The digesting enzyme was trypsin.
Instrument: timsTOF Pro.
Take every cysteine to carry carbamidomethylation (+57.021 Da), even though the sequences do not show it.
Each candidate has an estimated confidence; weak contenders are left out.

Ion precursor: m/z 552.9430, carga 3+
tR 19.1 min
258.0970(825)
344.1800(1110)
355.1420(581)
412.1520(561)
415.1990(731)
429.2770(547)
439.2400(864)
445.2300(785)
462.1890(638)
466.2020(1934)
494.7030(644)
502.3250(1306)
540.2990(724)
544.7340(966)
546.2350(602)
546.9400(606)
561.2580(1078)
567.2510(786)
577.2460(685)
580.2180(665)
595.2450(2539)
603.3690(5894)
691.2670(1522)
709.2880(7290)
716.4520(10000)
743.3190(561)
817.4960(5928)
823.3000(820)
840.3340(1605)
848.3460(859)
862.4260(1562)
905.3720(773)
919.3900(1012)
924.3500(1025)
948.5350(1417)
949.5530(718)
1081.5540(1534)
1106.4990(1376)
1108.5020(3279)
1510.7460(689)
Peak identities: 502.33 (y4), 603.37 (y5), 716.45 (y6), 817.50 (y7), 948.54 (y8), 466.20 (b4), 595.25 (b5), 709.29 (b6), 355.14 (b6^2), 840.33 (b7), 1510.75 (b13), 577.25 (b5-H2O), 691.27 (b6-H2O), 823.30 (b7-NH3), 412.15 (b7-NH3^2), 924.35 (b8-NH3), 462.19 (b8-H2O^2), 567.25 (a5), 546.94 (prec-H2O^3), 344.18 (internal LTE), 445.23 (internal TLTE)
First choice: HAEQENMTLTELIK
Assignment confidence: confident, 99%
Modifications: none
Theoretical neutral mass: 1655.8189 Da
Matched intensity: 71%
Backbone bonds with an ion: 8 of 13
Order not fixed by the main ion series: H1-Q4, E11-I13